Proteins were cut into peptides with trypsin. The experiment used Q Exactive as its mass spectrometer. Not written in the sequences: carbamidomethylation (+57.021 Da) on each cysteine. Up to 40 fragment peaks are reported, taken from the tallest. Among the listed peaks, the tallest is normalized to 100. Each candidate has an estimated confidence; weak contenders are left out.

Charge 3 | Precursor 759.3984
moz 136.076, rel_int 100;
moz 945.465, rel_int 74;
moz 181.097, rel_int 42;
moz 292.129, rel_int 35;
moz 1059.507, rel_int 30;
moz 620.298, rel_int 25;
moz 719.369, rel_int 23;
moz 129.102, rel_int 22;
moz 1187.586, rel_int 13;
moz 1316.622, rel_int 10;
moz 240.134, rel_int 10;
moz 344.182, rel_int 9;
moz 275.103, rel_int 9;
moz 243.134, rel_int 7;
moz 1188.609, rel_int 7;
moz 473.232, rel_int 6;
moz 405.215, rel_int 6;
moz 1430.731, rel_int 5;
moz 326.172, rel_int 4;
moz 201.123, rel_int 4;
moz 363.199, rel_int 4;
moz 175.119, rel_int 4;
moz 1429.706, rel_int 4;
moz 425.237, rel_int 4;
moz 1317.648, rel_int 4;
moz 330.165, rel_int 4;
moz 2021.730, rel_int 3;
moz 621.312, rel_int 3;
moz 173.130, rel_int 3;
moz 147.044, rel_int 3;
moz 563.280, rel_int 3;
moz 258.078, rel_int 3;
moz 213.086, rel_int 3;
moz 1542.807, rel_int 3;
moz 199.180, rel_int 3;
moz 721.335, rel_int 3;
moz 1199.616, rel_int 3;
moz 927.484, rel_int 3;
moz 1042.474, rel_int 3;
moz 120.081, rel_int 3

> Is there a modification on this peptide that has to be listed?
Modifications to report: none.

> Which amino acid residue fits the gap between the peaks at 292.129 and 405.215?
Between the peaks lies a gap of 113.086, matching leucine or isoleucine (L/I), for which the residue mass is 113.084.

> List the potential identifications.
YQLETVLLEKNPEVGAETSR
Reliability: 0.99

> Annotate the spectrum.
y1 at 175.119; y3 at 363.199; y5 at 563.280; y6 at 620.298; y7 at 719.369; y9 at 945.465; y9^2+ at 473.232; y10 at 1059.507; y11 at 1187.586; y13 at 1429.706; y14 at 1542.807; b2 at 292.129; b3 at 405.215; y10-NH3 at 1042.474; y17-H2O^2+ at 927.484; b2-NH3 at 275.103; TV-CO internal at 173.130; TV internal at 201.123; LE internal at 243.134; PEV internal at 326.172; ETV internal at 330.165; LET internal at 344.182; imm Y at 136.076

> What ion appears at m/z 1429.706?
m/z: 1429.706 | Ion: y13 | Description: the last 13 residues (LEKNPEVGAETSR), charge 1+

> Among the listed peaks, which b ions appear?
b2 and b3.